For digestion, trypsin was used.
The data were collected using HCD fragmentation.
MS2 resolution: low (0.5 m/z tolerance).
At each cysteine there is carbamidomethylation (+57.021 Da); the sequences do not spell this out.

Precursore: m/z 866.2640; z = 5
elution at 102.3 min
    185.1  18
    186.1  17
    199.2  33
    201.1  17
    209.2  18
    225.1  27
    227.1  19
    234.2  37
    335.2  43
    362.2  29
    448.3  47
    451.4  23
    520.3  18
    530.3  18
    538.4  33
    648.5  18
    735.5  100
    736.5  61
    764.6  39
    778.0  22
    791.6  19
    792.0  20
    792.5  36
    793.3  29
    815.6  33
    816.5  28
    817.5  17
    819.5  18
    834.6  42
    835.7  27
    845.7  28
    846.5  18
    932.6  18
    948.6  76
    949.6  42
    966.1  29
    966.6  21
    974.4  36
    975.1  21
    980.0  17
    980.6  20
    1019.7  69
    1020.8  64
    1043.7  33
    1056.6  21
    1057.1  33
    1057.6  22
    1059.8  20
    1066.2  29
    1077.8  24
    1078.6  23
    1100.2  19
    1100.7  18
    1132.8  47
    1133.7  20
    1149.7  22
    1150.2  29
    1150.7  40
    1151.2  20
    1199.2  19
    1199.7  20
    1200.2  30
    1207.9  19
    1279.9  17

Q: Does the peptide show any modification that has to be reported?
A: No.

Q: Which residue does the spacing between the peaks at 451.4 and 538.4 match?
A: For a gap of 87.0, the match is serine (S), with residue mass 87.0.

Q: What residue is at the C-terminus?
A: Lysine, K.

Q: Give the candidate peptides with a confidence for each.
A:
1. LLSHSLLVTLACHHPSDFTPAVHASLDKFLANVSTVLTSK, 99%

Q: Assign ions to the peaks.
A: y2 234.2 | y3 335.2 | y4 448.3 | y6 648.5 | y7 735.5 | y8 834.6 | y9 948.6 | y10 1019.7 | y11 1132.8 | y12 1279.9 | y18++ 966.1 | b2 227.1 | b4 451.4 | b5 538.4 | b7 764.6 | b10 1077.8 | b14++ 792.0 | b21++ 1149.7 | b22++ 1199.2 | b27+++ 974.4 | b2-H2O 209.2 | b5-H2O 520.3 | b10-H2O 1059.8 | a2 199.2 | b8-H2O or b23+++ 845.7 | y7 iso1 736.5 | y8 iso1 835.7 | y9 iso1 949.6 | y11 iso1 1133.7